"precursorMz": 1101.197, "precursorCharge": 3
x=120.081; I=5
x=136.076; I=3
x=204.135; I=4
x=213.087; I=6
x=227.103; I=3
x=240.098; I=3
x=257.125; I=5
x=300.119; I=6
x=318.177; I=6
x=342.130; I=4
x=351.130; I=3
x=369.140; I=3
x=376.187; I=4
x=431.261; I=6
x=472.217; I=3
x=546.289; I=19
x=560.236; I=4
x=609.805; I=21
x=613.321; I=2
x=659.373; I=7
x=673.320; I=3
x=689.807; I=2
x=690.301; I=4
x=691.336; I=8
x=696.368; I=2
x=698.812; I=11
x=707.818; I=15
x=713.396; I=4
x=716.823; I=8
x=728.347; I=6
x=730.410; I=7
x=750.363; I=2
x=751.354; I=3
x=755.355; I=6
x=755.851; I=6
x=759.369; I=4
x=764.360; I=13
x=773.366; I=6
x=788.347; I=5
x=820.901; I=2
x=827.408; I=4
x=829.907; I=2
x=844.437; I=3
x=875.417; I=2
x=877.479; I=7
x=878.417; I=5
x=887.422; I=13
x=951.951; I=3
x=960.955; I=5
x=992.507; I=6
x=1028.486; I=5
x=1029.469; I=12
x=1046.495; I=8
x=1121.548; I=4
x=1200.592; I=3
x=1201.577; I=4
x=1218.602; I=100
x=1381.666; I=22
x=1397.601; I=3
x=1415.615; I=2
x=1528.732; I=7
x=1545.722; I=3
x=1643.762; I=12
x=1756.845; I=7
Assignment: (+42.01)-SWRKLMSDPDSSIIDFYPEDFAIDLNGK, firm
Molecular formula: C149H221N35O48S
Theoretical neutral mass: 3300.5649 Da
Bonds covered: 15 of 27
Protein match: 5'-3' exoribonuclease 2 (XRN2, Q9H0D6)
Location: 613-640
Neutral mass: 3300.569 Da
Fragment ions: y11 (1218.602); y12 (1381.666); y11^2+ (609.805); y5 (546.289); b13-H2O^2+ (764.360); b15^2+ (887.422); y14 (1643.762); y12^2+ (691.336); y7 (730.410); y13 (1528.732); y8 (877.479); y6 (659.373); y15 (1756.845); y9 (992.507); b13^2+ (773.366); y4 (431.261); SDP internal (300.119); y3 (318.177); DP internal (213.087); immonium F (120.081); b16^2+ (960.955); b15-H2O^2+ (878.417); y2 (204.135); y11-NH3 (1201.577); y10 (1121.548); PEDFA internal (560.236); IDF internal (376.187); PED internal (342.130); immonium Y (136.076); y11-H2O (1200.592); b11^2+ (673.320); PE internal (227.103); b16-H2O^2+ (951.951); b12-NH3 (1415.615); b14^2+ (829.907); PDSSII internal (613.321)

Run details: The sample under study is from Homo sapiens. Conditions of this sample: strain: U2OS; material: cells; method: Q Exactive HF; fraction: F3. How were the ions fragmented? By HCD.